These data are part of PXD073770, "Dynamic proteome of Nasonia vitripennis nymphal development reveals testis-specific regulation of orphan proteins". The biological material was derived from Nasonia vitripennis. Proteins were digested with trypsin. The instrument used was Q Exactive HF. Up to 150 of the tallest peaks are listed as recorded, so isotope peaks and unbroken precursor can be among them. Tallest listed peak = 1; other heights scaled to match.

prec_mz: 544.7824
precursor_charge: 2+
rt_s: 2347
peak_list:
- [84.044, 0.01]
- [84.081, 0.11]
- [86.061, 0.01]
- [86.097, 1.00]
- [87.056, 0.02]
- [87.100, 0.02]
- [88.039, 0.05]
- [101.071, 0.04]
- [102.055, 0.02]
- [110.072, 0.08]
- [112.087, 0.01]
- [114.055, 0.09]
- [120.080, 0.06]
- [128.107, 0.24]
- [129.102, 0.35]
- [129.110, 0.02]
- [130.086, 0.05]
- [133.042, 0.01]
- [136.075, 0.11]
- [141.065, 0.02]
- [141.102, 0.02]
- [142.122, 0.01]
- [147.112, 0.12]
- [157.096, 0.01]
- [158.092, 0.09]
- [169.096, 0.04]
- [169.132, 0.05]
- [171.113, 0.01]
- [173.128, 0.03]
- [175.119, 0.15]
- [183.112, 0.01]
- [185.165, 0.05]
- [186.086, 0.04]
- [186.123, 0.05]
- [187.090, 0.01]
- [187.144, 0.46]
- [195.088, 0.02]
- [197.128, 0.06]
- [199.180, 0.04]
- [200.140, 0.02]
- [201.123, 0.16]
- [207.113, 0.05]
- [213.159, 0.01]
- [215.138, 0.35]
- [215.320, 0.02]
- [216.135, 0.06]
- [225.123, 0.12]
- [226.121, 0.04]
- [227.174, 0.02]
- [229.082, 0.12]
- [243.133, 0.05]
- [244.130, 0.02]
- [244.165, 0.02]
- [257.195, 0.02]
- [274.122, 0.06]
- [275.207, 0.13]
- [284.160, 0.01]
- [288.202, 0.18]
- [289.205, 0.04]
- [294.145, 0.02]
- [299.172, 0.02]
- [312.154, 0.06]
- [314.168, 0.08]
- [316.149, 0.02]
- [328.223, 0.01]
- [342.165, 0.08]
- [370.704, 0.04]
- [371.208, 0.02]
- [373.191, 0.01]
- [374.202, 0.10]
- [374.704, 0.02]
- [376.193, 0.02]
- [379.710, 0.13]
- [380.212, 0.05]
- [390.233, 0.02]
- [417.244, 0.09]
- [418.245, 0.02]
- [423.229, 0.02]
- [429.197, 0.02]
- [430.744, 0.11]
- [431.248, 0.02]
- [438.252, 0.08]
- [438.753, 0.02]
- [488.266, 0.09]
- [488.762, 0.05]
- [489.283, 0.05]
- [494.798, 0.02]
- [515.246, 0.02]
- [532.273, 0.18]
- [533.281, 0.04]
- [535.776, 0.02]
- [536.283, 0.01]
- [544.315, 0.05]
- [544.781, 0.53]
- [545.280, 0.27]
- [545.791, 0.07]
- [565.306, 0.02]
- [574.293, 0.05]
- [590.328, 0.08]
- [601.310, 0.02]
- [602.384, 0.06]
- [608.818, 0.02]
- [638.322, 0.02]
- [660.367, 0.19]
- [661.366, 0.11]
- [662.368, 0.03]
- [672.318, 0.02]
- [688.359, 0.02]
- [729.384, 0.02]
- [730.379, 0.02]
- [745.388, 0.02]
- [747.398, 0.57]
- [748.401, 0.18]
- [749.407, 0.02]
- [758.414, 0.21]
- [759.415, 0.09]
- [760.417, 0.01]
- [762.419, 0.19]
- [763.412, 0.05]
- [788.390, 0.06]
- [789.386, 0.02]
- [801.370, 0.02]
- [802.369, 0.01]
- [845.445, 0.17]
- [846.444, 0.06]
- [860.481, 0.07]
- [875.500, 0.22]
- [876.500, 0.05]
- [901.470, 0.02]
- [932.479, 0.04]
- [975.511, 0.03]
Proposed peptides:
1. (ac)-ADISKDELR | 0.99
Mass error: -0.6 ppm | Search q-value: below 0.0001 | Protein match: Upstream activation factor subunit spp27 (A0A7M7GD48) | Observed mass: 1087.550 Da | Residues the ladder does not order: none
Peaks accounted for: 84.044 [imm. E-H2O], 84.081 [imm. K-NH3], 86.061 [a(1)], 86.097 [imm. L/I], 87.100 [imm. L/I iso1], 88.039 [imm. D], 102.055 [imm. E], 112.087 [imm. R-NH3], 114.055 [b(1)], 158.092 [y(1)-NH3], 175.119 [y(1)], 229.082 [b(2)], 288.202 [y(2)], 289.205 [y(2) iso1], 314.168 [a(3)], 316.149 [int DIS], 342.165 [b(3)], 374.202 [y(6)++], 374.704 [y(6)++ iso1], 417.244 [y(3)], 418.245 [y(3) iso1], 429.197 [b(4)], 430.744 [y(7)++], 431.248 [y(7)++ iso1], 515.246 [y(4)-NH3], 532.273 [y(4)], 533.281 [y(4) iso1], 535.776 [p-H2O++], 536.283 [p-H2O++ iso1], 544.781 [p++], 545.280 [p++ iso1], 660.367 [y(5)], 661.366 [y(5) iso1], 662.368 [y(5) iso2], 672.318 [b(6)], 729.384 [y(6)-H2O], 730.379 [y(6)-NH3], 747.398 [y(6)], 748.401 [y(6) iso1], 749.407 [y(6) iso2], 860.481 [y(7)], 975.511 [y(8)]
Probable second peptide in the scan: TLIC(cam)LVDKK/2 at m/z 545.32, with 147.112 [y(1)], 215.138 [b(2)], 275.207 [y(2)], 328.223 [b(3)], 390.233 [y(3)], 602.384 [y(5)], 762.419 [y(6)], 875.500 [y(7)]